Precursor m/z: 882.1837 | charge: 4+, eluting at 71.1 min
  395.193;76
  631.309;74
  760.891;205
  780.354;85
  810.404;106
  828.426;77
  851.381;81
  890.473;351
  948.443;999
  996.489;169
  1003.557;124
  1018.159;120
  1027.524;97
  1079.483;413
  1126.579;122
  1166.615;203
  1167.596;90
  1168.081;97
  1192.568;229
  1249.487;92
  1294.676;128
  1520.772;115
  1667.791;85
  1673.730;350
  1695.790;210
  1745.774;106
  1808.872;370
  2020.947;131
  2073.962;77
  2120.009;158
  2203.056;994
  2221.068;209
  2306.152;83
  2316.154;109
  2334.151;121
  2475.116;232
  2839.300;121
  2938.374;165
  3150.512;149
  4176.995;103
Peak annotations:
ion	m/z
y_7	780.354
y_8 +A	851.381
y_9 +P	948.443
y_10 +M	1079.483
y_11 +I	1192.568
b_9	996.489
b_16	1695.790
b_17 +L	1808.872
b_19 +PD	2020.947
b_20 +V	2120.009
b_21 +T	2221.068
b_22 +L	2334.151
b_21-18	2203.056
b_22-18	2316.154
a_16	1667.791
a_22	2306.152
Candidate: KGDVLMTNHPSYGGTHLPDVTLIMPAFNEAGDK (90%)
Mods: none | Theoretical neutral mass: 3524.7068 Da | Precursor error: -0.3 ppm | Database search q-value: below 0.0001 | Observed mass: 3524.706 Da | Order taken from the database: K1-H9, P10-H16, P18-D19, F27-K33
Further peaks fit a co-eluting peptide: DQPEGAYLPDNILYR, charge 2, m/z 882.43; its peaks: y_7 890.473, y_8 1003.557, y_9 1166.615, y_11 1294.676, y_13 1520.772

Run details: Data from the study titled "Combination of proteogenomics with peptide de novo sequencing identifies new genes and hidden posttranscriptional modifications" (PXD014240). Sample species: Sordaria macrospora. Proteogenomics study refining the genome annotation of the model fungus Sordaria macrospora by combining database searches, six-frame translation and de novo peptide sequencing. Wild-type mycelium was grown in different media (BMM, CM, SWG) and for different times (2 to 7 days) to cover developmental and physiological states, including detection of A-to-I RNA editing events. The sample: strain: R19027 (wild type); genotype: wild type; genome: PRJNA391581; material: mycelium; time: 7 days; medium: BMM liquid medium; method: trypsin digestion, pH 8. The protease used was trypsin.